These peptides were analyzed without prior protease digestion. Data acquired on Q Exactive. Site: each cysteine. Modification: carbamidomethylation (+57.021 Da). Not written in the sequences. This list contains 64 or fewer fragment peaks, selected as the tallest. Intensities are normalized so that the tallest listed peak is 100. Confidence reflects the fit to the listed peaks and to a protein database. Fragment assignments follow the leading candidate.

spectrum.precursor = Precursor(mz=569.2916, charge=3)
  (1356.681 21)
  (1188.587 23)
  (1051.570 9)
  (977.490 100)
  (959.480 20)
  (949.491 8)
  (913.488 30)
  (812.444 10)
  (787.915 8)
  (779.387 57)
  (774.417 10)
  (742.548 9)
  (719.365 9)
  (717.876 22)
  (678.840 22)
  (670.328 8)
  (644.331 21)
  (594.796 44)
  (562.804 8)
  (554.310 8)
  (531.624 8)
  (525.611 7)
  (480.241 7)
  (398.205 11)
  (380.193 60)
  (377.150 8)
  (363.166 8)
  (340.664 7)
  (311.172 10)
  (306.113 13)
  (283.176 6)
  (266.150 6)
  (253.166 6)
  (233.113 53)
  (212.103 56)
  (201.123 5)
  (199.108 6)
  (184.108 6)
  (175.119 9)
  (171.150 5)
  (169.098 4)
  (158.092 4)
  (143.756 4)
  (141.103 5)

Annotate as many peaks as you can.
y2 233.113, b3 306.113, b4 377.150, b6^2+ 340.664, b7 779.387, b9 977.490, b11 1188.587, b11^2+ 594.796, b12^2+ 644.331, b8-CH4SO 812.444, b9-CH4SO 913.488, b9-H2O 959.480, b9-H2O^2+ 480.241, b13-H2O 1356.681, b13-H2O^2+ 678.840, a9 949.491, PN-CO internal 184.108, PT internal 199.108, PN internal 212.103, PNV internal 311.172, PNVS internal 398.205

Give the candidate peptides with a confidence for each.
TGM[Oxidation]AFRVPTPNVSVVD
Certainty: 99%
Runners-up: none found

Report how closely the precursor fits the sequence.
Computed m/z 569.2908, giving +1.4 ppm error.